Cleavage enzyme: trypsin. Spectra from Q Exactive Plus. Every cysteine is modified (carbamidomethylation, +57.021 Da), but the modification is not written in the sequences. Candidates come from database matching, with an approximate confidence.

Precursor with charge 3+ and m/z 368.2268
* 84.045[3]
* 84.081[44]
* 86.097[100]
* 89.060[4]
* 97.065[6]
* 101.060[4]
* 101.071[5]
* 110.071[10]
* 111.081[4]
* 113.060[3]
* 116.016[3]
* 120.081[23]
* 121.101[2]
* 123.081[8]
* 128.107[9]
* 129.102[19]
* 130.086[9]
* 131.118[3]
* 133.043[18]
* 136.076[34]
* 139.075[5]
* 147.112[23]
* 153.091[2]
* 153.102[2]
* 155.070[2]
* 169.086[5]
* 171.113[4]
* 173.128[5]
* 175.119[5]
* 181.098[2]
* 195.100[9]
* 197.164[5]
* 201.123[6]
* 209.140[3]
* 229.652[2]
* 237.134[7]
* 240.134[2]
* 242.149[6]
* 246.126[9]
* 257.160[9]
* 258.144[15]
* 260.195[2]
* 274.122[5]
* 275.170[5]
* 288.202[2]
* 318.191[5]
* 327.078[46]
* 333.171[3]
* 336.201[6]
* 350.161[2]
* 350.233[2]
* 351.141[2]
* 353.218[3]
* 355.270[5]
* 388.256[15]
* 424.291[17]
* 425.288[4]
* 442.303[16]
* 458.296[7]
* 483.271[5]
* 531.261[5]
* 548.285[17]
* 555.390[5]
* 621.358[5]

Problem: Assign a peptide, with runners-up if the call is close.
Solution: {"KLLSLCLQK": "99%"}

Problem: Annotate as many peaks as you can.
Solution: immonium Q-17 = 84.045, immonium K-17 = 84.081, immonium L/I = 86.097, immonium Q = 101.071, y(1)-18 = 129.102, y(1)-17 = 130.086, immonium C(cam) = 133.043, y(1) = 147.112, y(2)-18 = 257.160, y(2)-17 = 258.144, y(2) = 275.170, b(3) = 355.270, y(3) = 388.256, b(4)-18 = 424.291, b(4) = 442.303, y(4)-17 = 531.261, y(4) = 548.285, b(5) = 555.390